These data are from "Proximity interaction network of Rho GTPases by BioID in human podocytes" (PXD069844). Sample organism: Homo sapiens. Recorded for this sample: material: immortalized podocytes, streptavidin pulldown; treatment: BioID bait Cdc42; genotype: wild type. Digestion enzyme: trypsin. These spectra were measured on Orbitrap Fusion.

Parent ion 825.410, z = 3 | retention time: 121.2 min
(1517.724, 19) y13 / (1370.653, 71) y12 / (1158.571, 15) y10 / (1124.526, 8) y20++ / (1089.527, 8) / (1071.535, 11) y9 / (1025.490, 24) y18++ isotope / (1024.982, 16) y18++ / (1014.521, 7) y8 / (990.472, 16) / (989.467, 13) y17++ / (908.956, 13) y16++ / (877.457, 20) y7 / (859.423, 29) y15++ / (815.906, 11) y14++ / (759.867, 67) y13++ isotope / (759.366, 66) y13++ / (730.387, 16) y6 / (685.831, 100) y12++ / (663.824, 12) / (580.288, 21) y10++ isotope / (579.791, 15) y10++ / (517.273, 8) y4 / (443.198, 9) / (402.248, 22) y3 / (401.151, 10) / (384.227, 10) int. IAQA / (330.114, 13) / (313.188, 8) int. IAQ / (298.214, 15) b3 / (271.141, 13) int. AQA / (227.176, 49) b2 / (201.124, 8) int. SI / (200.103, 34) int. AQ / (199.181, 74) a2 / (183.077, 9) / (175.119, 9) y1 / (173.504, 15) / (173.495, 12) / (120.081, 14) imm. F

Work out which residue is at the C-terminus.
Arginine (R)

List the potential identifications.
#1 LIAQAC[Carboxymethyl]VSIFPDSGHFNVDNIR: firm, 99%

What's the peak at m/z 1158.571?
m/z 1158.571 is identified as y10, representing the last 10 residues (SGHFNVDNIR), charge 1+.

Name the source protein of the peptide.
T-complex protein 1 subunit theta (CCT8, P50990), residues 182 to 203.